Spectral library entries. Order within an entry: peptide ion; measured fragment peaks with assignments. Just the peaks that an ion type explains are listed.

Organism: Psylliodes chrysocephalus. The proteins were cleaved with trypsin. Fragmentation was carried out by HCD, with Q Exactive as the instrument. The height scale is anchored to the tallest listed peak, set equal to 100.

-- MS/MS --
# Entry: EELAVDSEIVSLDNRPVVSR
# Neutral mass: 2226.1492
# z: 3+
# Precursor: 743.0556
# M/Z,Abund,label
157.134,2,int. LA-CO
171.112,2,int. AV
175.119,6,y1+
185.129,5,int. LA
185.165,4,int. IV-CO
213.160,2,int. IV
231.098,16,a2+
241.082,12,b2-H2O+
243.133,2,int. EL
259.092,37,b2+
286.139,2,int. AVD
332.108,2,int. DSE
354.166,43,b3-H2O+
372.176,15,b3+
414.246,21,y7++
425.202,24,b4-H2O+
443.213,8,b4+
445.194,2,int. DSEI
524.271,4,b5-H2O+
557.343,4,y5+
571.819,8,y10++
621.353,12,y11++
677.894,12,y12++
785.931,40,y14++
827.485,8,y7+
834.441,6,y15-H2O++
834.939,7,y15-NH3++
843.445,100,y15++
883.975,3,y16-H2O++
884.479,4,y16-H2O++ M+1
892.979,69,y16++
919.493,2,y17-H2O++
928.498,53,y17++
985.041,25,y18++
1125.602,4,y10-NH3+
1224.667,2,y11-NH3+
Reliability: 99%

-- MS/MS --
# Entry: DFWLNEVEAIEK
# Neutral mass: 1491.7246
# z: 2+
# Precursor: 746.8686
# M/Z,Abund,label
120.081,6,imm F
129.102,5,y1-H2O+
130.086,3,y1-NH3+
147.113,6,y1+
159.092,100,imm W
200.140,5,int. LN-CO
201.124,2,int. EV-CO
228.135,3,int. LN
229.118,3,int. EV
235.108,28,a2+
244.092,4,int. NE
258.145,8,y2-H2O+
263.102,11,b2+
276.155,9,y2+
334.155,3,int. FW
343.160,3,int. NEV
357.175,3,int. LNE
389.240,6,y3+
414.211,2,int. WLN
429.197,2,int. EVEA
431.171,2,b3-H2O+
449.182,20,b3+
460.276,10,y4+
472.203,3,int. NEVE
562.263,2,b4+
589.319,9,y5+
607.308,2,y10-NH3++
688.388,11,y6+
817.431,9,y7+
914.447,3,y8-NH3+
931.473,36,y8+
1044.558,22,y9+
1230.635,6,y10+
Reliability: 99%

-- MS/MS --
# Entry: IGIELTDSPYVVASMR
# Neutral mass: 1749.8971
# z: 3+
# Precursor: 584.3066
# M/Z,Abund,label
136.076,24,imm Y
143.118,9,a2+
171.113,15,b2+
171.149,8,int. VV-CO
175.119,14,y1+
199.146,5,int. VV
215.139,8,int. LT
233.128,11,int. PY-CO
243.134,5,int. IE
261.124,11,int. PY
282.150,4,y5++
284.197,12,b3+
289.131,4,y2-NH3+
300.153,7,int. GIE
306.158,5,y2+
360.191,5,int. PYV
376.164,4,y3-NH3+
393.191,32,y3+
413.241,11,b4+
447.204,4,y4-NH3+
461.744,9,y8++
464.228,81,y4+
526.321,5,b5+
563.297,100,y5+
662.366,49,y6+
742.397,7,b7+
811.420,16,b8-H2O+
825.428,19,y7+
829.429,14,b8+
908.472,5,b9-H2O+
922.478,11,y8+
926.482,6,b9+
1089.545,12,b10+
Reliability: 99%

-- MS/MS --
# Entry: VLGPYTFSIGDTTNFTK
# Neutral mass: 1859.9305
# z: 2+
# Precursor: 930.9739
# M/Z,Abund,label
129.102,17,y1-H2O+
136.076,40,imm Y
147.113,15,y1+
155.081,25,int. GP
185.165,41,a2+
213.160,19,b2+
233.128,31,int. PY-CO
248.161,20,y2+
249.123,11,int. TF
261.124,21,int. PY
270.181,11,b3+
318.144,31,int. GPY
344.161,19,int. PYT-H2O
362.171,17,int. PYT
395.229,13,y3+
419.190,18,int. GPYT
509.274,13,y4+
610.318,12,y5+
613.331,9,b6-H2O+
711.368,33,y6+
787.378,15,y14-H2O++
796.383,21,y14++
815.884,13,y15-H2O++
824.900,14,y15++
826.398,15,y7+
883.414,100,y8+
996.503,38,y9+
1083.531,91,y10+
1212.605,9,y11-H2O+
1213.564,10,y11-NH3+
1230.601,69,y11+
1331.644,58,y12+
1494.717,13,y13+
1648.779,21,y15+
Reliability: 99%